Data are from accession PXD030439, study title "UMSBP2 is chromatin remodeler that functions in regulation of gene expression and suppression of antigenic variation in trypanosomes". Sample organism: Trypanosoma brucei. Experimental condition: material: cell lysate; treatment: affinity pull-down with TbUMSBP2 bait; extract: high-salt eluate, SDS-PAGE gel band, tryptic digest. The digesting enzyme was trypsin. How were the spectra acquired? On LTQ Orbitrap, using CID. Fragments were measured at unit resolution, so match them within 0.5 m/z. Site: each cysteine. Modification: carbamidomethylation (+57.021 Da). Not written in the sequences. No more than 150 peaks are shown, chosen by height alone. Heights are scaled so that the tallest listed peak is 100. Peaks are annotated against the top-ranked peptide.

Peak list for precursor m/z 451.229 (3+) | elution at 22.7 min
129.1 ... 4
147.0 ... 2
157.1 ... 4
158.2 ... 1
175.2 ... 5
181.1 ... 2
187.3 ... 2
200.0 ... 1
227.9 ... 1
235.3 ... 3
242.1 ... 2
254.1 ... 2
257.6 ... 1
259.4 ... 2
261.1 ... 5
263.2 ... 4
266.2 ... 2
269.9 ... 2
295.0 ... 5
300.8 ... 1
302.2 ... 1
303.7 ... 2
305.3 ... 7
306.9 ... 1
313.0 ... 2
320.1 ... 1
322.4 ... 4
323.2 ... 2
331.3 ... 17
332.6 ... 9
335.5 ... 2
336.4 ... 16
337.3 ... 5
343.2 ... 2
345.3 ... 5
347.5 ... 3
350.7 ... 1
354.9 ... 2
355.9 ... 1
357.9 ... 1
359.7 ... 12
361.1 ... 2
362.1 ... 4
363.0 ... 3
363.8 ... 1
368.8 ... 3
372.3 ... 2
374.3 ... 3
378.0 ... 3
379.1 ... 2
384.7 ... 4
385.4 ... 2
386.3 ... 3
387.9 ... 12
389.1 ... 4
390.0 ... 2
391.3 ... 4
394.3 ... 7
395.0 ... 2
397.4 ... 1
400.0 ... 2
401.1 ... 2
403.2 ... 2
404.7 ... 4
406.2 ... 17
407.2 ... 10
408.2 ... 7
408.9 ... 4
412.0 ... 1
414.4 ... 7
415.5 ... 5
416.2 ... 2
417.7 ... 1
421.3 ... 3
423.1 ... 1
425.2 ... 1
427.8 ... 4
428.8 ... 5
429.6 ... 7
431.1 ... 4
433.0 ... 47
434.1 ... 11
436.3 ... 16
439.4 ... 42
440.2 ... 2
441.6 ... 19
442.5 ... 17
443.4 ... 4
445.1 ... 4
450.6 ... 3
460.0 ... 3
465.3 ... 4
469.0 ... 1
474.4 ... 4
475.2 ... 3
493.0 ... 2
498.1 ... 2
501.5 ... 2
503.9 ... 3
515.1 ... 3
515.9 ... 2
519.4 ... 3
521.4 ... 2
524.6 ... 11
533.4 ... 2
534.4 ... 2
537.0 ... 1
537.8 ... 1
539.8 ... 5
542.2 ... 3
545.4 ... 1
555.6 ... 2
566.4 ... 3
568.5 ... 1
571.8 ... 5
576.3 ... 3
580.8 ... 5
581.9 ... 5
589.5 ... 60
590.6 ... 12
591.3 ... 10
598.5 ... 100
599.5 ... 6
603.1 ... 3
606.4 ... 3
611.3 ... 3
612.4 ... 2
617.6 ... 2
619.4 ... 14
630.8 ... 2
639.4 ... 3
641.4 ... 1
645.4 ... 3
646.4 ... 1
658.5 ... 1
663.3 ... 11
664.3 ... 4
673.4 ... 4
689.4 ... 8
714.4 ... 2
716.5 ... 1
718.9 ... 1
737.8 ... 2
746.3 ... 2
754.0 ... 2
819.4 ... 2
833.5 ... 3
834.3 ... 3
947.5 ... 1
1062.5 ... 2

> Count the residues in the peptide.
Length: 13 residues.

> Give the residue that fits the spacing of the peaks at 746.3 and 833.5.
The difference is 87.2, which corresponds to serine (S), residue mass 87.0.

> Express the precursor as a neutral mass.
1350.665 Da, found by subtracting 1.00728 from the m/z and multiplying the difference by 3.

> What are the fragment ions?
* 305.3 = y(3)+
* 406.2 = y(4)+
* 519.4 = y(5)+
* 606.4 = y(6)+
* 663.3 = y(7)+
* 598.5 = y(11)++
* 157.1 = b(2)+
* 689.4 = b(6)+
* 746.3 = b(7)+
* 833.5 = b(8)+
* 589.5 = y(11)-H2O++
* 336.4 = b(6)-H2O++
* 524.6 = b(10)++ or y(10)++
* 664.3 = y(7)+ M+1

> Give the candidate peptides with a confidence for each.
GVM[+15.9949]HTFGSLTASK - 0.99

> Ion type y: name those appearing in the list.
y3, y4, y5, y6, y7 and y11.

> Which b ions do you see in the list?
b2, b6, b7 and b8.

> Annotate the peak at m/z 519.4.
The ion observed at m/z 519.4 is y(5)+. It represents the last 5 residues (LTASK), charge 1+.

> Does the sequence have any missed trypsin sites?
No site was missed.